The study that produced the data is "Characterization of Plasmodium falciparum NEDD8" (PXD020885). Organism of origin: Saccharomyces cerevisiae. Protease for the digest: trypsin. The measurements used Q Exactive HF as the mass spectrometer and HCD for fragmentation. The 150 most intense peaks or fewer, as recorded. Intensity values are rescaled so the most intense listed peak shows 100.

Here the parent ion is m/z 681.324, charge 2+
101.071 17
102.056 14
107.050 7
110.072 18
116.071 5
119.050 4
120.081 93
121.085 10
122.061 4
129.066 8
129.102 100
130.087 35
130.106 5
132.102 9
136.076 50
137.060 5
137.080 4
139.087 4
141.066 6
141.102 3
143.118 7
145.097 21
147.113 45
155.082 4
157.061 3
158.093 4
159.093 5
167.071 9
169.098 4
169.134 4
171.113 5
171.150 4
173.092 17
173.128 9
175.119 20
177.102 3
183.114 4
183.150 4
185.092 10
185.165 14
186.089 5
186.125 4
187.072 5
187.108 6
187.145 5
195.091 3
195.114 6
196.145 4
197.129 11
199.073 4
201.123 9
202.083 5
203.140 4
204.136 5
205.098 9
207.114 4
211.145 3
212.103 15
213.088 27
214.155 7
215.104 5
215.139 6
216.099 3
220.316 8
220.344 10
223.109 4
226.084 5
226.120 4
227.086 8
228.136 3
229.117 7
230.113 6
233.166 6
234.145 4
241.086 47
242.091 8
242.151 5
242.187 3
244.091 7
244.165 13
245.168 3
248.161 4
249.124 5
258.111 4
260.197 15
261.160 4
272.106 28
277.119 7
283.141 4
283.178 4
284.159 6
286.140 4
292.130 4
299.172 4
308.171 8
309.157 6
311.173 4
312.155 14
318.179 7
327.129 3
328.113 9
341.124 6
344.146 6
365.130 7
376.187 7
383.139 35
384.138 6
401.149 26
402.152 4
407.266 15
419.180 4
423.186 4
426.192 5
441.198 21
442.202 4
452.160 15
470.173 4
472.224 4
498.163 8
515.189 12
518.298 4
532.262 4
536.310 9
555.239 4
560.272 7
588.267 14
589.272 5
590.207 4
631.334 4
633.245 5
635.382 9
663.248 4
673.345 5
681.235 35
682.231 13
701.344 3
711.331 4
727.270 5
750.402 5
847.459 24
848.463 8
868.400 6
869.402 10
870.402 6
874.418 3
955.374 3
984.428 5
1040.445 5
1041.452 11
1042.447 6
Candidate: C[Pyro-carbamidomethyl]KENPDVEFLK
Probability correct: 75%
Other candidates: none found
Measured neutral mass: 1360.633 Da
Assigned peaks: 147.113 is y1, 260.197 is y2, 407.266 is y3, 536.310 is y4, 635.382 is y5, 750.402 is y6, 847.459 is y7, 272.106 is b2, 401.149 is b3, 515.189 is b4, 727.270 is b6, 955.374 is b8, 129.102 is y1-H2O, 130.087 is y1-NH3, 242.187 is y2-H2O, 518.298 is y4-H2O, 383.139 is b3-H2O, 498.163 is b4-NH3, 312.155 is PDV internal, 327.129 is NPD internal, 344.146 is DVE internal, 376.187 is VEF internal, 441.198 is PDVE internal, 588.267 is PDVEF internal, 102.056 is Imm-E, 120.081 is Imm-F, 121.085 is Imm-F iso1, 130.106 is y1-H2O iso1, 384.138 is b3-H2O iso1, 402.152 is b3 iso1, 442.202 is PDVE internal iso1, 589.272 is PDVEF internal iso1, 848.463 is y7 iso1